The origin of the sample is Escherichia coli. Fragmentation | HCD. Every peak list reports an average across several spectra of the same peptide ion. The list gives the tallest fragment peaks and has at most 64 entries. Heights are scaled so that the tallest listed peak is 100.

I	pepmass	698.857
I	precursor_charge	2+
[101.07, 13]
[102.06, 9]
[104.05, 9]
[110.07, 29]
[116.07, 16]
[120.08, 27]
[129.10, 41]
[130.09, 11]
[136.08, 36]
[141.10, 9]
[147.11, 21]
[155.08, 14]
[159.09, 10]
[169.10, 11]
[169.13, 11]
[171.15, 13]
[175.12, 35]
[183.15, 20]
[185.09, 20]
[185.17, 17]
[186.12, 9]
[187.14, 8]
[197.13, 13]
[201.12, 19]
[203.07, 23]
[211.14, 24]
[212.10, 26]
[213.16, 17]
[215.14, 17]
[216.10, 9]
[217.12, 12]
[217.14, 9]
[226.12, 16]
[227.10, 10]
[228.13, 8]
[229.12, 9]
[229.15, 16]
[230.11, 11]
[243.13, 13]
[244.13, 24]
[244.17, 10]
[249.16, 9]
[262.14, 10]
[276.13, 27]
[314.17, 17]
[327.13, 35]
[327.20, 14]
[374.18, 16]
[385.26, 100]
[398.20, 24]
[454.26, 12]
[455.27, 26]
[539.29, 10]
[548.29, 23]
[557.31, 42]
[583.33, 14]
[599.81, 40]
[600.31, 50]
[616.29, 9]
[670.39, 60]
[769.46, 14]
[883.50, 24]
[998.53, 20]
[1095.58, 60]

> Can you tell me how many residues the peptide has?
13 residues long.

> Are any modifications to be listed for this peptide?
None.

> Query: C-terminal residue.
That is arginine (R).

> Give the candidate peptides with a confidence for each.
SDVPDNVIGDPLR (99%)

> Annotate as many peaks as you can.
* 175.12 = y1+
* 203.07 = b2+
* 327.13 = PDN internal
* 327.20 = NVI internal
* 385.26 = y3+
* 539.29 = PDNVI internal
* 548.29 = y10++
* 557.31 = y5+
* 670.39 = y6+
* 769.46 = y7+
* 883.50 = y8+
* 998.53 = y9+
* 1095.58 = y10+

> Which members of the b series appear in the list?
b2.

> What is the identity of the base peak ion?
Peak m/z 385.26 -> y3+: the last 3 residues (PLR), charge 1+.

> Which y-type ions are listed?
y1, y3, y5, y6, y7, y8, y9 and y10.